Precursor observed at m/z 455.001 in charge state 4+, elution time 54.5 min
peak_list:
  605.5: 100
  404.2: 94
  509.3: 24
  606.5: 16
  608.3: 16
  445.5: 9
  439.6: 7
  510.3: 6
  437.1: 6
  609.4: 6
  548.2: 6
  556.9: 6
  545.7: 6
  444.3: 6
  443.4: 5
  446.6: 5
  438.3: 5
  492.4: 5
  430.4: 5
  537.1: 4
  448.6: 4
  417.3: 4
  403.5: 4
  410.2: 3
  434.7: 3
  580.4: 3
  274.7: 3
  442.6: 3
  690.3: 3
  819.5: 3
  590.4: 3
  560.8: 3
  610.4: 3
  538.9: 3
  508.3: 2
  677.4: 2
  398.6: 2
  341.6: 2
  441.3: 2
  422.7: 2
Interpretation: HASAAAVPESSKPRPGVR
Posterior probability: 99%
Molecular formula: C77H129N27O24
Explained intensity: 65%
Protein match: Protein METHYLENE BLUE SENSITIVITY 1 (KIW84_033426, A0A9D5B342)
Location: 84-101
Species: Pisum sativum
Precursor neutral mass: 1815.975 Da
Matched peaks: y11³⁺ 404.2, b5 438.3, b6 509.3, b6 isotope 510.3, y10²⁺ 556.9, y11²⁺ 605.5, b7 608.3, b7 isotope 609.4

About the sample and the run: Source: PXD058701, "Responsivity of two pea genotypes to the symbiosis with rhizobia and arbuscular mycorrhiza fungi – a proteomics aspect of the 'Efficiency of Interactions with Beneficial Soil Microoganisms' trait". In terms of species, the sample is from Lathyrus oleraceus. Digestion protease: trypsin. Note that the data were acquired on LTQ Orbitrap with CID fragmentation. Fragment tolerance: 0.5 m/z.